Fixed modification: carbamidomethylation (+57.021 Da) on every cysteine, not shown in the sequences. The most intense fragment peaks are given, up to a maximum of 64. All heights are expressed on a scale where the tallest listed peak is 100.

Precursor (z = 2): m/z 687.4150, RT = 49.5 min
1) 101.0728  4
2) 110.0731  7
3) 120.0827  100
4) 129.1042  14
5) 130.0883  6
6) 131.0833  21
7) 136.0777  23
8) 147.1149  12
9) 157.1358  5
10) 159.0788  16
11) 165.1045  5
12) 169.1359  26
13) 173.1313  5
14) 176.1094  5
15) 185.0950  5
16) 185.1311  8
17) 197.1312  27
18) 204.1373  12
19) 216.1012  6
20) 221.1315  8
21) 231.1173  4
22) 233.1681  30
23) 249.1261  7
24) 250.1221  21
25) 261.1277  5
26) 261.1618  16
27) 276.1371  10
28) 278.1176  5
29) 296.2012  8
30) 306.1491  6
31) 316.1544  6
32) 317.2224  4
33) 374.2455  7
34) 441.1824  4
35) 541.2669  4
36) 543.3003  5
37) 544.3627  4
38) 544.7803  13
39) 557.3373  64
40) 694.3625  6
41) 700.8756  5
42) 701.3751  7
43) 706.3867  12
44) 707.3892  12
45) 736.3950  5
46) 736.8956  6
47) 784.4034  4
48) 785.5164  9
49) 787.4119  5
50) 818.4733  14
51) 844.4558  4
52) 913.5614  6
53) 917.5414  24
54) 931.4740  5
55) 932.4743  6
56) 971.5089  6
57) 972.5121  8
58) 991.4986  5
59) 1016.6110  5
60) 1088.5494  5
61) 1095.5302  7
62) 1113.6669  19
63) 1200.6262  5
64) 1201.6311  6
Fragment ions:
- y1+, 147.11
- y7+, 818.47
- y8+, 917.54
- y9+, 1016.61
- y10+, 1113.67
- y10++, 557.34
- b2+, 261.16
- y1-H2O+, 129.10
- y1-NH3+, 130.09
- a2+, 233.17
- int PVV, 296.20
- int VSE, 316.15
- Imm-F, 120.08
Rank 1: FLPVVSEVKLDK
Conf.: 90%
Close rivals: -
Calculated mass: 1372.7966 Da
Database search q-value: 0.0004
Neutral mass: 1372.815 Da
Order taken from the database: F1-L2, S6-D11
Probably mixed in: SHLLNEYLPPVEAEYQR/3 at m/z 686.69, with b6+ 694.36, y8+ 991.50, y9+ 1088.55, y10+ 1201.63

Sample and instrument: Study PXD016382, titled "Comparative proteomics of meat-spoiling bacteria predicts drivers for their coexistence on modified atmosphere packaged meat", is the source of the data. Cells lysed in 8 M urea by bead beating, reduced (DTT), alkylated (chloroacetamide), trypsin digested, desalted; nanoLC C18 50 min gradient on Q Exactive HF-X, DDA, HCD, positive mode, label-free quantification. Proteolytic enzyme: trypsin. For these measurements the instrument was Q Exactive HF-X and fragmentation was done by HCD.